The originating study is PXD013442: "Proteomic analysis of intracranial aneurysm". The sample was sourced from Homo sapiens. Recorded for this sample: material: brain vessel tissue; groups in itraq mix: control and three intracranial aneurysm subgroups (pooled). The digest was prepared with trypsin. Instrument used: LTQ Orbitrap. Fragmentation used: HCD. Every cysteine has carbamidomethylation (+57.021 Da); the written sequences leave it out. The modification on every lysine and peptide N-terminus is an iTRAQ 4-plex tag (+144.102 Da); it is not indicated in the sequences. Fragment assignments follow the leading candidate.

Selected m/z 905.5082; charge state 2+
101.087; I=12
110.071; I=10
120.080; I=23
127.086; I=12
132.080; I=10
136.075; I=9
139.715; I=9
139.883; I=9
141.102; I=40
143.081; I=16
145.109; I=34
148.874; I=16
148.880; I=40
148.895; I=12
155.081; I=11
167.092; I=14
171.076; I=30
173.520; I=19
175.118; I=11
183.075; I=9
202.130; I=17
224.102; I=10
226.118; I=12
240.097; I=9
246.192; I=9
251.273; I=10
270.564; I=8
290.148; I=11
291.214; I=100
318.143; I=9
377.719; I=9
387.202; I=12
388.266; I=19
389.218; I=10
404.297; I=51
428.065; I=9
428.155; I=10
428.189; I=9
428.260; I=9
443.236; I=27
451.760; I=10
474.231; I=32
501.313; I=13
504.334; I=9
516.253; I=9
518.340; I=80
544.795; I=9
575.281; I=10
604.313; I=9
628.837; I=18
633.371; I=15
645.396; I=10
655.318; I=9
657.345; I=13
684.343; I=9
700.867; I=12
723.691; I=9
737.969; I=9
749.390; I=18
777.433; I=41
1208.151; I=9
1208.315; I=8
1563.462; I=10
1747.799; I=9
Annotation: 145.109 is tag ion | 291.214 is y1 | 404.297 is y2 | 501.313 is y3-17 | 504.334 is b2 | 518.340 is y3 | 633.371 is y4 | 777.433 is b5
First choice: KSASDLTWDNLK
Probability correct: 0.98
Alternatives: none
Formula: C72[13C]9H132N19[15N]3O24
Monoisotopic mass: 1808.9998 Da
Mass error: +1.1 ppm
Intensity explained: 32%
Bond coverage: 6 of 11
Source protein: Serotransferrin (TF, P02787)
Species: Homo sapiens
Observed mass: 1809.002 Da